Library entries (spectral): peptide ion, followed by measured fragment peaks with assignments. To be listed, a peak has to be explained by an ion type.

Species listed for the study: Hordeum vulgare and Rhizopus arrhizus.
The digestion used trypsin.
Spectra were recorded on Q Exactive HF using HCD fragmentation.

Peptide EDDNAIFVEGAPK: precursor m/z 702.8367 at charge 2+
* [860.48,479] "y8"
* [747.41,988] "y7"
* [600.33,291] "y6"
* [527.17,593] "b5-H2O"
* [501.27,280] "y5"
* [457.12,164] "b4-NH3"
* [456.13,282] "b4-H2O"
* [372.22,295] "y4"
* [342.09,161] "b3-H2O"
* [301.11,129] "internal DNA"
* [244.16,999] "y2"
* [230.08,126] "internal DN"
* [227.07,170] "b2-H2O"
* [226.15,256] "y2-H2O"
* [202.08,139] "internal DN-CO"
* [147.11,232] "y1"
* [129.10,184] "y1-H2O"
* [120.08,151] "imm(F)"
* [102.06,245] "a1"
Estimated probability: 0.99

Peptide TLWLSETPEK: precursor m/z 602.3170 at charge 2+
* [989.49,121] "y8"
* [803.41,103] "y7"
* [690.32,103] "y6"
* [474.25,91] "y4"
* [373.21,192] "y3"
* [215.14,156] "b2"
* [187.14,388] "a2"
* [159.09,285] "imm(W)"
* [129.10,105] "y1-H2O"
* [102.05,84] "imm(E)"
* [86.10,999] "imm(L/I)"
* [84.08,124] "imm(K-NH3)"
* [84.04,88] "imm(E-H2O)"
Estimated probability: 0.99

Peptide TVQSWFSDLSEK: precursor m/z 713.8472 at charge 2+
* [1226.56,126] "y10"
* [1098.50,201] "y9"
* [1080.48,93] "y9-H2O"
* [1011.48,156] "y8"
* [825.40,310] "y7"
* [678.33,251] "y6"
* [476.27,137] "y4"
* [363.19,190] "y3"
* [216.10,86] "internal QS"
* [201.12,257] "b2"
* [198.09,84] "internal QS-H2O"
* [173.13,999] "a2"
* [159.09,160] "imm(W)"
* [147.11,94] "y1"
* [129.10,87] "y1-H2O"
* [120.08,406] "imm(F)"
* [101.07,468] "imm(Q)"
Estimated probability: 0.99